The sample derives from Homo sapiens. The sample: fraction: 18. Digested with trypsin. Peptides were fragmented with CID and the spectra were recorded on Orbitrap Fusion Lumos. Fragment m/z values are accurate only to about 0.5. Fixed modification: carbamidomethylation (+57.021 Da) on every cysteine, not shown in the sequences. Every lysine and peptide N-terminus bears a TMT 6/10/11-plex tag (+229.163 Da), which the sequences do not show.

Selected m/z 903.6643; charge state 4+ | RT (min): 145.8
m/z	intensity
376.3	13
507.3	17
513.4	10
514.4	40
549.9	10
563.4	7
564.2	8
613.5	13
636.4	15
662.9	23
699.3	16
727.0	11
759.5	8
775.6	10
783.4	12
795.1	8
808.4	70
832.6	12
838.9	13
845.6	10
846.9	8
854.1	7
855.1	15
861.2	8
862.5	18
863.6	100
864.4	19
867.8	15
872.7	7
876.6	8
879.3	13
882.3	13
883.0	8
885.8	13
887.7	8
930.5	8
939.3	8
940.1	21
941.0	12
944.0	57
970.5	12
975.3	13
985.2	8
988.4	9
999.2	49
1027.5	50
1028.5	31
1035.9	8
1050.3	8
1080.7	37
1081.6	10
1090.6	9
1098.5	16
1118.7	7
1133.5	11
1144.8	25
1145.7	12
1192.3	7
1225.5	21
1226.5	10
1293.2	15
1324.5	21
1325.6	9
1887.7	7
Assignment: S[+79.9663]PVDESGDEVQYGDVPVENGMAPFFEMK, toss-up, 55%; SPVDES[+79.9663]GDEVQYGDVPVENGMAPFFEMK, toss-up, 40%
The peaks do not settle the modification site.
Taxon: Homo sapiens; Measured neutral mass: 3610.628 Da
Marked peaks (top candidate): y1 376.3 | y2 507.3 | y6^2+ 514.4 | y7^2+ 549.9 | b9-98^2+ 564.2 | y3 636.4 | b10^2+ 662.9 | b11^2+ 727.0 | b12-98^2+ 759.5 | y4 783.4 | b12^2+ 808.4 | b14-98^2+ 845.6 | y13^2+ 863.6 | precursor-98^4+ 879.3 | y5 930.5 | b15^2+ 944.0 | y15^2+ 970.5 | y16^2+ 999.2 | y6 1027.5 | y6 M+1 1028.5 | y17^2+ 1080.7 | y7 1098.5 | y18^2+ 1144.8 | b20^2+ 1192.3 | b9 1225.5 | b9 M+1 1226.5 | b22^2+ 1293.2 | b10 1324.5 | b10 M+1 1325.6